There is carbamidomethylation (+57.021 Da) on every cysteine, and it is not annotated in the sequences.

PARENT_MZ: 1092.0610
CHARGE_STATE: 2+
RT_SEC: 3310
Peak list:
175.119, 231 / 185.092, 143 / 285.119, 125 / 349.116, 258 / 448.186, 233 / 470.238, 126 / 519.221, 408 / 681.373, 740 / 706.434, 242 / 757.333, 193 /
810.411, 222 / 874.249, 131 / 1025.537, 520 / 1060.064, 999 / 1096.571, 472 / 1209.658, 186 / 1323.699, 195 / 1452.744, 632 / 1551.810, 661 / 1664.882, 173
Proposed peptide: NSM(ox)VALVENLASKEPFYVR 0.99
Share of listed intensity explained: 88%; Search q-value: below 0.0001; Organism: Homo sapiens; Precursor neutral mass: 2182.107 Da; Residues whose order the peaks leave open: N1-M3, S12-K13, P15-V18
Peak labels:
- y1, 175.119
- b3-CH4SO, 285.119
- b3, 349.116
- b4, 448.186
- b5, 519.221
- y5, 681.373
- y6, 810.411
- y8, 1025.537
- p-CH4SO++, 1060.064
- y9, 1096.571
- y10, 1209.658
- y11, 1323.699
- y12, 1452.744
- y13, 1551.810
- y14, 1664.882

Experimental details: Experimental condition: material: SDS-PAGE gel band of immunoprecipitate; treatment: immunoprecipitation with monoclonal antibody; extract: antibody pull-down, in-gel digest. The digestion used trypsin. Fragmentation was done with HCD.